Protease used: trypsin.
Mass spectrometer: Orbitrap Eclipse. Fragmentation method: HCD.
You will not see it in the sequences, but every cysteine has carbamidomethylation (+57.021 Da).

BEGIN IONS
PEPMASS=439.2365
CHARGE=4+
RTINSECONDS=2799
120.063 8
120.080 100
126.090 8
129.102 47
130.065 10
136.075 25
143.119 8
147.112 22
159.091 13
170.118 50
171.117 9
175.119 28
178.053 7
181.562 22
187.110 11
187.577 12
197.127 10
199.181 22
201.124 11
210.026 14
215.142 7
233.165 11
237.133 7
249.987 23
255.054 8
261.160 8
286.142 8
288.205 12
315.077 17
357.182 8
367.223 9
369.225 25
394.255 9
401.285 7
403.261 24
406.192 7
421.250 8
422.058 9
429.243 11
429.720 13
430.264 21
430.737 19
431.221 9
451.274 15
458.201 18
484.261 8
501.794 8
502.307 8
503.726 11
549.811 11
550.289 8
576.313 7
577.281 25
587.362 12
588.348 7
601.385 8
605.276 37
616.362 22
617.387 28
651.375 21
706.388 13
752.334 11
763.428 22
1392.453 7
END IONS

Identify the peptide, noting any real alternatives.
* DREGFFTNGLTLGAKK	99%

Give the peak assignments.
immonium F = 120.080, y1-H2O = 129.102, b5 = 605.276, y6 = 617.387, y4 = 403.261, y1 = 147.112, b4 = 458.201, y9^2 = 451.274, b6 = 752.334, b9-H2O^2 = 503.726, y8^2 = 394.255, y10^2 = 501.794

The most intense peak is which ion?
Ion: immonium F. m/z: 120.080. Corresponds to the immonium ion of phenylalanine.

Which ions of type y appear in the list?
y1, y4, y6, y8, y9 and y10.

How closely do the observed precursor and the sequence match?
A theoretical m/z of 439.2362 puts the error at +0.6 ppm.

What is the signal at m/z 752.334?
For m/z 752.334, the assignment is b6: the first 6 residues (DREGFF), charge 1+.